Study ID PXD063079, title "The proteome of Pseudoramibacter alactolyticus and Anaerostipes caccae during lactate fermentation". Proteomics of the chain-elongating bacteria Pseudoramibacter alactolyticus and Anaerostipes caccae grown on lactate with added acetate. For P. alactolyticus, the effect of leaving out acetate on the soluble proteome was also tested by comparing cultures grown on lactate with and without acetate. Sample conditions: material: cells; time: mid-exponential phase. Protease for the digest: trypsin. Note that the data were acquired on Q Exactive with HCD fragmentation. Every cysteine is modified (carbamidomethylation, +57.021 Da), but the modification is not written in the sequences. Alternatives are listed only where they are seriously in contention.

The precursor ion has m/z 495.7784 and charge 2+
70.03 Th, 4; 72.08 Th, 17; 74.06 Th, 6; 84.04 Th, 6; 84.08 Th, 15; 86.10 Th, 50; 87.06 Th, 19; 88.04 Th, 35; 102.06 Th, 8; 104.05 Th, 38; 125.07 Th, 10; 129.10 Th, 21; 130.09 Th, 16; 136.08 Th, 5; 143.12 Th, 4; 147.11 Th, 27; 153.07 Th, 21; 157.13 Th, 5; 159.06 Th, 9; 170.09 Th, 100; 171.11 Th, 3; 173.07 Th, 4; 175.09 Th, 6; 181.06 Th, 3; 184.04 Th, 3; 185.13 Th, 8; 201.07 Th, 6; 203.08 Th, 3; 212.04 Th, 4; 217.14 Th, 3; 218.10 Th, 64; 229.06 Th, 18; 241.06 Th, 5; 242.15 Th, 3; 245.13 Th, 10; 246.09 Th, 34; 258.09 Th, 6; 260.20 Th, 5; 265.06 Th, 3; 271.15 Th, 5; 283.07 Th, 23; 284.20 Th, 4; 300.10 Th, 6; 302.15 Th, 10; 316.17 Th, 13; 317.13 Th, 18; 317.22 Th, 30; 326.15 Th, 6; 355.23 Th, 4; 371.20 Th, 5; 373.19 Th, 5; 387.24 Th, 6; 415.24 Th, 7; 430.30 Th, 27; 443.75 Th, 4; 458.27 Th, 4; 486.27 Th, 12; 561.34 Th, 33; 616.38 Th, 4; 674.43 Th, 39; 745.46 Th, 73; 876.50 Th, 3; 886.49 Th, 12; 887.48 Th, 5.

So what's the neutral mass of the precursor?
It is 989.542 Da, since (m/z − 1.00728) × 2 gives that value.

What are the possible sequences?
NMALMLGIK, 0.99

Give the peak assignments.
84.08 K-NH3 immonium | 86.10 L/I immonium | 87.06 a1 | 104.05 M immonium | 129.10 y1-H2O | 130.09 y1-NH3 | 143.12 int. LG-CO | 147.11 y1 | 157.13 int. AL-CO | 171.11 int. LG | 175.09 int. MA-CO | 185.13 int. AL | 203.08 int. MA | 217.14 int. LM-CO | 218.10 a2 | 229.06 b2-NH3 | 245.13 int. LM | 246.09 b2 | 260.20 y2 | 284.20 int. LGI | 300.10 b3-NH3 | 302.15 int. MLG | 316.17 int. MAL | 317.13 b3 | 317.22 y3 | 415.24 int. LMLG | 430.30 y4 | 561.34 y5 | 674.43 y6 | 745.46 y7 | 876.50 y8